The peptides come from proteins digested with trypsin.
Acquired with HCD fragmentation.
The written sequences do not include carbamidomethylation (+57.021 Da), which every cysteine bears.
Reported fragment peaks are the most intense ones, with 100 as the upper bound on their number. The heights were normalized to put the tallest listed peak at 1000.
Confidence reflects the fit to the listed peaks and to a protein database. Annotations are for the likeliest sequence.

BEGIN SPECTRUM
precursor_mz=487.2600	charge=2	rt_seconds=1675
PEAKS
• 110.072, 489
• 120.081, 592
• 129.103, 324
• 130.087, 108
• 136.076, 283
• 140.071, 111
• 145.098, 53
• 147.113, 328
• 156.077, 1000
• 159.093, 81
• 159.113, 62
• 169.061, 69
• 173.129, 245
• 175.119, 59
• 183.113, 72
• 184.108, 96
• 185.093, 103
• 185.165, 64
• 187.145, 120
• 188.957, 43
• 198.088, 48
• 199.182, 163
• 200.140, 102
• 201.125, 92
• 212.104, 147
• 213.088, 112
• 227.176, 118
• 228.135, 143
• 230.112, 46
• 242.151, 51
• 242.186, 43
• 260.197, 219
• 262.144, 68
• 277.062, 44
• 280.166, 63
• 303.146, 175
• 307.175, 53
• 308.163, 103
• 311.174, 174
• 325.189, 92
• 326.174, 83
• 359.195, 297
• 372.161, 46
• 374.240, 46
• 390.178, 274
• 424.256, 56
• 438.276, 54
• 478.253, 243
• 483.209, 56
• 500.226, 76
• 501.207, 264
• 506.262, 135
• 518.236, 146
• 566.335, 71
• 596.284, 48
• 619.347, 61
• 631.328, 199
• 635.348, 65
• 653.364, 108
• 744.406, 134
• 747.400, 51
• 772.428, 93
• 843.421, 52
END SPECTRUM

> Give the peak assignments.
110.072	imm(H)
120.081	imm(F)
156.077	y1
199.182	LL-CO internal
212.104	b2-H2O
213.088	b2-NH3
227.176	LL internal
230.112	b2
242.151	LQ internal
303.146	y2
325.189	b3-H2O
326.174	b3-NH3
390.178	y3
438.276	b4-H2O
478.253	precursor-H2O 2+
500.226	y4-H2O
501.207	y4-NH3
518.236	y4
566.335	b5-H2O
631.328	y5
653.364	b6-H2O
744.406	y6

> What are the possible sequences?
QTLLQSFH
Match probability: 99%

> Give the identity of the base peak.
Peak m/z 156.077 -> y1: the last residue (H), charge 1+.

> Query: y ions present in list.
y1, y2, y3, y4, y5 and y6.